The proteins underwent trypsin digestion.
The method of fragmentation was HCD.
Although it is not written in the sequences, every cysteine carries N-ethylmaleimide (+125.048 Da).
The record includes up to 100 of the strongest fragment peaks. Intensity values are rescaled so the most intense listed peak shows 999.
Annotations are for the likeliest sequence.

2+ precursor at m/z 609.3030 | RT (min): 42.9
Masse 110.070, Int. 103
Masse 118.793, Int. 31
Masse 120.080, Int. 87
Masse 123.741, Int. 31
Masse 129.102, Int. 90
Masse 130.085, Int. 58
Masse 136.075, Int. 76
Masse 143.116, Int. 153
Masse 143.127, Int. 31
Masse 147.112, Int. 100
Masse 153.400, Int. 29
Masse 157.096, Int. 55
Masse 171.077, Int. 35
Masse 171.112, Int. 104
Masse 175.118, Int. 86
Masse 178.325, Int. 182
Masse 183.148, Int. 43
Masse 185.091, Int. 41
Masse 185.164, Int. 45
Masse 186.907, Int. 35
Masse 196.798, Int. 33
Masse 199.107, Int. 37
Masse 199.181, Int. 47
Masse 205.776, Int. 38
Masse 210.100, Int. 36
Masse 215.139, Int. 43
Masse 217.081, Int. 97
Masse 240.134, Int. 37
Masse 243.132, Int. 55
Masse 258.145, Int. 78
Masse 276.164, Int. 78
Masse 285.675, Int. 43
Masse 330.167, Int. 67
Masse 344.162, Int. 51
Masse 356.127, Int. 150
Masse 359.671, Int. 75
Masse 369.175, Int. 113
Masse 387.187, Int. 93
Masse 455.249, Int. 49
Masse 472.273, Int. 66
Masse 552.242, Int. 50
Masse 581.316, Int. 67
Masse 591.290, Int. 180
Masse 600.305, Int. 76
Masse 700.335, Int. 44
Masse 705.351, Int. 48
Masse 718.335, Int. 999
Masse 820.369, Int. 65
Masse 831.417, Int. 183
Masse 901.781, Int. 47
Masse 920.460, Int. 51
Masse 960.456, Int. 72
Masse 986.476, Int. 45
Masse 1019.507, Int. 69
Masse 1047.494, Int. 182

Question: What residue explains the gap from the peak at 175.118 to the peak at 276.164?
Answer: Measured gap 101.046 versus residue mass 101.048: a match to threonine (T).

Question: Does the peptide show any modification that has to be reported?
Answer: Nope.

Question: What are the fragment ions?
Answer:
y1: 175.118
y2: 276.164
y6: 718.335
y6^2: 359.671
y7: 831.417
y8: 960.456
y9: 1047.494
b2: 171.112
b3: 258.145
b4: 387.187
b3-H2O: 240.134
b4-H2O: 369.175
a2: 143.116
precursor-H2O^2: 600.305
internal PT: 199.107
internal EL-CO: 215.139
internal SE: 217.081
internal EL: 243.132
internal LSE: 330.167

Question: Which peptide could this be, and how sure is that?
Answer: GLSELPTDETR
ID confidence: very strong, 99%

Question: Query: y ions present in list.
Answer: y1, y2, y6, y7, y8 and y9.

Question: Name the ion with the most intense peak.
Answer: Peak at m/z 718.335, assigned y6: the last 6 residues (PTDETR), charge 1+.

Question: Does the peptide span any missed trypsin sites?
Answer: No.

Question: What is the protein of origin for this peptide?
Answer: Phosphotransferase (Rt10032_c09g3772, A0A511KIM7, Rhodotorula toruloides), residues 51 to 61 (not unique: other genes encoding it, 2).